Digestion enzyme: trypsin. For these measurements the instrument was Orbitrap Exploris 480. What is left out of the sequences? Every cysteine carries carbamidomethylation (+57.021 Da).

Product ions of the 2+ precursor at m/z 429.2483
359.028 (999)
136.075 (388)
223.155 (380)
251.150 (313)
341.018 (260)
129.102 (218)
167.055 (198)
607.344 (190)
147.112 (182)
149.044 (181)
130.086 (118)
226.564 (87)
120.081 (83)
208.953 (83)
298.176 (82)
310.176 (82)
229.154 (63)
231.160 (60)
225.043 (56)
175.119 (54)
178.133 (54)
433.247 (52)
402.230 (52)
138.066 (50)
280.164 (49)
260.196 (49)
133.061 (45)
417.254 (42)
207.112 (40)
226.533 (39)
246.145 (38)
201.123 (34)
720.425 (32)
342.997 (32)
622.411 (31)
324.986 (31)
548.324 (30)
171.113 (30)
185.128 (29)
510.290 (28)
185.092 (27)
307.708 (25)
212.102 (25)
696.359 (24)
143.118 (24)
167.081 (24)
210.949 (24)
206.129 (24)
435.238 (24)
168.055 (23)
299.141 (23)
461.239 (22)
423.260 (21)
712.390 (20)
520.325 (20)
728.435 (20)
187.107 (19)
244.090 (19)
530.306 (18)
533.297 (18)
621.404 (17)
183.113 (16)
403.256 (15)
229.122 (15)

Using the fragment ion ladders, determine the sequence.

At charge 2+, a precursor m/z of 429.2483 gives a neutral mass of 856.482 Da.

The y series is read from the C-terminus and starts from water plus a proton (19.018):
y1 147.112: +128.094 = K
y2 310.176: +163.064 = Y
y3 423.260: +113.084 = L/I
y4 510.290: +87.030 = S
y5 607.344: +97.054 = P
y6 720.425: +113.081 = L/I
From: last y ion; to: whole peptide (MH+); difference: 137.06 = H

b series, read from the N-terminus, starting from a proton (1.007):
b2 251.150: +250.143 = possibly H + L/I (order not shown)
b4 435.238: +184.088 = possibly P + S (order not shown)
b5 548.324: +113.086 = L/I
Whole peptide (MH+, less water) minus the last b ion: 291.15 = possibly K + Y (order not shown)

HLPSLYK matches; calculated mass 856.481 Da. The steps do not tell L from I, so the letters chosen there are not shown by the ladders.

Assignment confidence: firm, 99%
Marked peaks: 136.075 (imm(Y)) | 223.155 (a_2) | 251.150 (b_2) | 129.102 (y_1-H2O) | 607.344 (y_5) | 147.112 (y_1) | 130.086 (y_1-NH3) | 298.176 (LPS internal) | 310.176 (y_2) | 280.164 (LPS-H2O internal) | 720.425 (y_6) | 548.324 (b_5) | 510.290 (y_4) | 435.238 (b_4) | 461.239 (PSLY internal) | 423.260 (y_3) | 520.325 (a_5) | 530.306 (b_5-H2O)